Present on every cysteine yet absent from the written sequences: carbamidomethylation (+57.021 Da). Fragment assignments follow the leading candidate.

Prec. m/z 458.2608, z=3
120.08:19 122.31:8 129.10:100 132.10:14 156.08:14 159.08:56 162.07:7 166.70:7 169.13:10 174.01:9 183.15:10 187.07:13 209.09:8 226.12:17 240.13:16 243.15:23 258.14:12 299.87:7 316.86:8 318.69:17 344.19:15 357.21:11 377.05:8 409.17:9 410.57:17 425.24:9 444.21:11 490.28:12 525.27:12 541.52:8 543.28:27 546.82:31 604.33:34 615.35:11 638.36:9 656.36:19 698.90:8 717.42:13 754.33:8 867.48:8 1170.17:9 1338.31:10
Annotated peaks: 132.10 -> y1 +L, 604.33 -> y5, 717.42 -> y6 +I, 187.07 -> b2 +DA, 444.21 -> b4 +EK, 543.28 -> b5 +V, 656.36 -> b6 +L, 525.27 -> b5-H2O, 159.08 -> a2, 344.19 -> int. NKT, 357.21 -> int. EKV
Sequence: DAEKVLINKTEL (very strong)
Mods: none
Molecular formula: C60H105N15O21
Calculated monoisotopic mass: 1371.7609 Da
Error: -0.3 ppm
Share of listed intensity explained: 33%
Bonds covered: 6 of 11
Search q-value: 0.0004
From protein: ATPase family AAA domain-containing protein 2-like isoform X1 (LOC113497829, A0A7E5VYJ1)
Neutral mass: 1371.761 Da

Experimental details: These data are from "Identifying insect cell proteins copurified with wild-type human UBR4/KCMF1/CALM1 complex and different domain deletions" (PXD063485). The sample analysed here came from Trichoplusia ni. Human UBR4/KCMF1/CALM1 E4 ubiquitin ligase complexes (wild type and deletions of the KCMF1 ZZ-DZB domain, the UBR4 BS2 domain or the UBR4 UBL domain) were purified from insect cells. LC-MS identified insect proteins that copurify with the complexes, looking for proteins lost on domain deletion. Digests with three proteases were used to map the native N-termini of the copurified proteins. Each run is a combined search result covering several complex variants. Experimental condition: strain: High Five cells; material: purified recombinant human UBR4/KCMF1/CALM1 complex with copurified insect proteins; extract: HisTrap affinity and size-exclusion purification. Proteins were digested with Asp-N. Fragmentation by HCD; spectra measured on Orbitrap Exploris 480.